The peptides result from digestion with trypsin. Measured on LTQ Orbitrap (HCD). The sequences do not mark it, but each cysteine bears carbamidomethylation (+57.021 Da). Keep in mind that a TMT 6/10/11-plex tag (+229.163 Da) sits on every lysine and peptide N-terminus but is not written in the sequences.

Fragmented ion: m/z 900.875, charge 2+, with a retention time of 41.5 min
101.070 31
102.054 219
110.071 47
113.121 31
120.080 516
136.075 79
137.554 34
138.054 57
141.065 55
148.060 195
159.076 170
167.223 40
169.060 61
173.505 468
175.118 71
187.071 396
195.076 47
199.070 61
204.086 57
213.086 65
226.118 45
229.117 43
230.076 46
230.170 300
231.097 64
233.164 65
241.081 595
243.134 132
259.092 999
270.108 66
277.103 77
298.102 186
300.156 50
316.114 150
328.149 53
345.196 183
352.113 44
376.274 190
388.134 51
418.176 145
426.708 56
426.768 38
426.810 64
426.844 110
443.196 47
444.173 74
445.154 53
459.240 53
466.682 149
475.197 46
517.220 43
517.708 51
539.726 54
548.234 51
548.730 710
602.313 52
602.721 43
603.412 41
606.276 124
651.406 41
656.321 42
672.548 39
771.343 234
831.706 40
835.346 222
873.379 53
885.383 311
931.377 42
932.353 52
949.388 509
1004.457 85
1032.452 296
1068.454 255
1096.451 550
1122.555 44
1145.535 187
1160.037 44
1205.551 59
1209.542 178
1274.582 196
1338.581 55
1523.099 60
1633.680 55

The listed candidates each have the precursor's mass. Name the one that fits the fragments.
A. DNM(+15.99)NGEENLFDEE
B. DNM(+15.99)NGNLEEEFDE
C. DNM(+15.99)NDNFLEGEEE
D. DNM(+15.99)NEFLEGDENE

Choice C, DNM(+15.99)NDNFLEGEEE.

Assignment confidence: 0.99
Peak identities:
ion	m/z
immonium E	102.054
immonium F	120.080
y1	148.060
intact tag	230.170
y2-H2O	259.092
y2	277.103
EGE-H2O internal	298.102
LEG internal	300.156
EGE internal	316.114
b1	345.196
y3-H2O	388.134
y4-H2O	445.154
b2	459.240
b3	606.276
b4-CH4SO	656.321
b5-CH4SO	771.343
b5	835.346
b6-CH4SO	885.383
b6-H2O	931.377
b6-NH3	932.353
b6	949.388
b7-CH4SO	1032.452
a7	1068.454
b7	1096.451
b8-CH4SO	1145.535
b8	1209.542
b9-CH4SO	1274.582
b9	1338.581